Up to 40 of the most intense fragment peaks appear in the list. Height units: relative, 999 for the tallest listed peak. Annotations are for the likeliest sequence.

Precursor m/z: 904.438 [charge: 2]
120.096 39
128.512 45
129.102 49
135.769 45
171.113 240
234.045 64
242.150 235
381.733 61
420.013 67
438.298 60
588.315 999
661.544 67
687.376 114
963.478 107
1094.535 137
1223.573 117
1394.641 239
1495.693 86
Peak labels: 588.315 [y5], 687.376 [y6 +V], 1094.535 [y9 +MFE], 1223.573 [y10 +E], 1394.641 [y12 +GN], 1495.693 [y13 +T], 171.113 [b2 +VA], 242.150 [b3 +A], 129.102 [y1-H2O]
Possible identities:
#1 VAAATGNEMFEVPTGWK (very strong)
Mods: none | Bond coverage: 8 of 16 | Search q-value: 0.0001 | Species: Trichoplusia ni

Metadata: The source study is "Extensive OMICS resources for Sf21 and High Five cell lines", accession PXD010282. The study's record names Spodoptera frugiperda and Trichoplusia ni. Sample conditions: strain: High Five; material: cells; extract: tryptic peptides, high pH reversed-phase prefractionated; method: MaxQuant Andromeda peak list, HCD FTMS. Peptides were generated by digestion with trypsin. The peak lists were processed by MaxQuant, which moves fragments of known charge to their 1+ m/z.